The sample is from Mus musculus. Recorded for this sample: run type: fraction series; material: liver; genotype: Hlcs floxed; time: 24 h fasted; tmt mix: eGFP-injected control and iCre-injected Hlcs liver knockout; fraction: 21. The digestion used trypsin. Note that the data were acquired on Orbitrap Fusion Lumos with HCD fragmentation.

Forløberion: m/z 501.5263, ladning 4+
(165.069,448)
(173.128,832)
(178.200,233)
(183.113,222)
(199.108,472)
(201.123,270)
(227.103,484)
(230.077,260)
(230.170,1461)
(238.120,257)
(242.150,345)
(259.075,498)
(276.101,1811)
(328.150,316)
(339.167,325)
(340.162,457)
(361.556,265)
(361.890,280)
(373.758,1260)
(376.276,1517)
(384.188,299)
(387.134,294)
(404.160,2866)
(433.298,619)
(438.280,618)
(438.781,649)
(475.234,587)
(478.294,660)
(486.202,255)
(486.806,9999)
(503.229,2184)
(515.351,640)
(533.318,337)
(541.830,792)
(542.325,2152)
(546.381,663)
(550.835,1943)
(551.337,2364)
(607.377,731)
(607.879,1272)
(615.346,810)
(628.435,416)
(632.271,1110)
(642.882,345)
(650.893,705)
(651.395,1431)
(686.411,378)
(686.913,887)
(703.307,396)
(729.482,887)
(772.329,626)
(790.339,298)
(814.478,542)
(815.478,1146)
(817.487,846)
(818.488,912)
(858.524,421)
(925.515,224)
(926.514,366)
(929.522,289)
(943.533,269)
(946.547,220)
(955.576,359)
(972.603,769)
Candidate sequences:
1. M[Oxidation]QQVEASLQPETLRK[TMT6plex] - 0.99
Modified residues: oxidation on M1 and a TMT 6/10/11-plex tag on K15
Theoretical neutral mass: 2002.0720 Da
Explained intensity: 76%
Bond coverage: 11 of 14
Precursor neutral mass: 2002.076 Da
Order not shown by the fragments: M1-Q2, T12-R14
Fragment ions: 173.13 = SL-CO internal, 183.11 = SL-H2O internal, 199.11 = PE-CO internal, 201.12 = SL internal, 227.10 = PE internal, 230.17 = cleaved tag, 242.15 = LQ internal, 259.08 = b_2-NH3+, 276.10 = b_2+, 328.15 = PET internal, 340.16 = b_3-CH4SO+, 373.76 = y_4++, 376.28 = y_1+, 387.13 = b_3-NH3+, 404.16 = b_3+, 438.28 = y_5++, 438.78 = y_5++ isotope, 475.23 = a_4+, 478.29 = y_6-NH3++, 486.20 = b_4-NH3+, 486.81 = y_6++, 503.23 = b_4+, 515.35 = y_2-NH3+, 541.83 = y_7-H2O++, 542.33 = y_7-NH3++, 550.84 = y_7++, 551.34 = y_7++ isotope, 607.38 = y_8++, 628.44 = y_3-NH3+, 632.27 = b_5+, 650.89 = y_9++, 686.41 = y_10++, 703.31 = b_6+, 729.48 = y_4-NH3+, 772.33 = b_7-H2O+, 790.34 = b_7+, 858.52 = y_5-NH3+, 955.58 = y_6-NH3+, 972.60 = y_6+